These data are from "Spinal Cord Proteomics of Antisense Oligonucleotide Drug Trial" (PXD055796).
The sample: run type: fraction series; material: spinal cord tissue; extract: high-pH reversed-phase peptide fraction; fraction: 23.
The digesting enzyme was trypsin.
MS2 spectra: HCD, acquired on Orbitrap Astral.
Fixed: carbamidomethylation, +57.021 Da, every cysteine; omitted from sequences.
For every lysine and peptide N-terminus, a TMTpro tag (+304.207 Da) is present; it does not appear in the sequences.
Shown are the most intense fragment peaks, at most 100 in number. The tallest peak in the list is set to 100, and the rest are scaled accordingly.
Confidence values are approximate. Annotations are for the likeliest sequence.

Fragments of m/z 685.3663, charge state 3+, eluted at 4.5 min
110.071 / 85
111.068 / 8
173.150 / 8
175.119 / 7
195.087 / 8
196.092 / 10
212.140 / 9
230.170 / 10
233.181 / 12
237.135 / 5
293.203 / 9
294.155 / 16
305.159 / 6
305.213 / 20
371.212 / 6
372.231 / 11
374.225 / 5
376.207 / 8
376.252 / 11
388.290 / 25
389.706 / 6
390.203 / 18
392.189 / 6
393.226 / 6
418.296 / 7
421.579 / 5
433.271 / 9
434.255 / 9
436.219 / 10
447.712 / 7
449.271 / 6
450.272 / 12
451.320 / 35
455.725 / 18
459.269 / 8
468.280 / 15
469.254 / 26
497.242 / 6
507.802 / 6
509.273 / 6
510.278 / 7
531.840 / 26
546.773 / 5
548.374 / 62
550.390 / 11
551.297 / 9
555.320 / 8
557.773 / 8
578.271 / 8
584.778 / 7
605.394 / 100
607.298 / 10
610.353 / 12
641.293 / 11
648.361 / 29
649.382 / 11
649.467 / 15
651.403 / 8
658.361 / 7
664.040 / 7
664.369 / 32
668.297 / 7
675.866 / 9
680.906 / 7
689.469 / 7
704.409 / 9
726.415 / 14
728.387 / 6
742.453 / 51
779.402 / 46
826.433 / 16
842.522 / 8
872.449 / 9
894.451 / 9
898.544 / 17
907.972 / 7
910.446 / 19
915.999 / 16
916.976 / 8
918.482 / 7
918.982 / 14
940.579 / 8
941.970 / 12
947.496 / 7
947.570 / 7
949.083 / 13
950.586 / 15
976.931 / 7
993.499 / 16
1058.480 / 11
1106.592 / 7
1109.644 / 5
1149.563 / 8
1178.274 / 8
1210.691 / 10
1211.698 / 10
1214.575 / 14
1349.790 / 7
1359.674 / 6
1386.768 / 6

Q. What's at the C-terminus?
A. Residue: lysine (K).

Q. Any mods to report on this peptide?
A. Yes, the following: oxidation on M7.

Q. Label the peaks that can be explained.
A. 451.320 y1; 548.374 y2; 605.394 y3; 742.453 y4; 898.544 y6; 376.252 b1; 433.271 b2; 648.361 b4; 779.402 b5; 910.446 b6; 294.155 int GVH; 393.226 int VGVH; 110.071 imm(H); 305.213 whole tag

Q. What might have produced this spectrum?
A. AGTNMMM[Oxidation]VGVHGPK
Match probability: 99%
Could also be: nothing close

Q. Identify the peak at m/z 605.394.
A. The peak at m/z 605.394 is y3: the last 3 residues (GPK), charge 1+.

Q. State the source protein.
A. Filamin-C (FLNC, Q14315), residues 2663 to 2676.

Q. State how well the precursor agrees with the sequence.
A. Error in ppm: +0.1 (calculated m/z 685.3662).

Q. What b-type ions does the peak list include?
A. b1, b2, b4, b5 and b6.